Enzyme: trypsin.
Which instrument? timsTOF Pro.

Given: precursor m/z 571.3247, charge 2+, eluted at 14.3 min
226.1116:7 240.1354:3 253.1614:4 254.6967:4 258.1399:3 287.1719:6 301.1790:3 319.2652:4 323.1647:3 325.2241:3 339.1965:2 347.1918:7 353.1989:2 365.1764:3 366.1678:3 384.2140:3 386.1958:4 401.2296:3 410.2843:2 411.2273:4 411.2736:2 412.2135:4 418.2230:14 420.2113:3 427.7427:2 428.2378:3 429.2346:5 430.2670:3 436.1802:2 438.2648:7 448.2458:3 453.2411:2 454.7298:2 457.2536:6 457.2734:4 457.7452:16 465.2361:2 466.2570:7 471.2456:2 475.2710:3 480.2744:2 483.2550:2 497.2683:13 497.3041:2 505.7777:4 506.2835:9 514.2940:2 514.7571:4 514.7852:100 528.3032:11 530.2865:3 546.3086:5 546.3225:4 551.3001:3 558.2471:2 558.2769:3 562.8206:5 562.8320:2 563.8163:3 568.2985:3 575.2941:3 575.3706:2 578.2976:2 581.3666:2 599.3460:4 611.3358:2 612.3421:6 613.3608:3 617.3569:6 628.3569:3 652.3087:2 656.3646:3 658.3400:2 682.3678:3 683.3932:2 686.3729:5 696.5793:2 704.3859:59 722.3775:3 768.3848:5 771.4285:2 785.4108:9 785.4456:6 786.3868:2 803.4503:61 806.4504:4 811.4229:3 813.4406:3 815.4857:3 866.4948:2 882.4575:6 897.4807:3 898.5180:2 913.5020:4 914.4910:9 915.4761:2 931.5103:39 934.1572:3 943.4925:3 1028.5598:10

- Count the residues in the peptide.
  Number of residues: 11.

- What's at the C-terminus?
  Lysine, symbol K.

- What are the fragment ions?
  347.1918: y3 +AEK
418.2230: y4 +A
546.3225: y5 +K
617.3569: y6 +A
704.3859: y7 +S
803.4503: y8 +V
931.5103: y9 +Q
466.2570: y9²⁺
1028.5598: y10 +P
514.7852: y10²⁺
339.1965: b3 +LPQ
438.2648: b4 +V
866.4948: b9
258.1399: y2-H2O
528.3032: y5-H2O
599.3460: y6-H2O
686.3729: y7-H2O
785.4456: y8-H2O
913.5020: y9-H2O
914.4910: y9-NH3
457.2536: y9-H2O²⁺
457.7452: y9-NH3²⁺
505.7777: y10-H2O²⁺
562.8206: prec-NH3²⁺
386.1958: int QVSA
412.2135: int PQVS

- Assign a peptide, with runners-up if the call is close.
  1) LPQVSAKAAEK (prob. 99%)

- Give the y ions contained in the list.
  y3, y4, y5, y6, y7, y8, y9 and y10.

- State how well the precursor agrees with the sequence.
  Compared with the calculated m/z (571.3324), the error amounts to -13.5 ppm.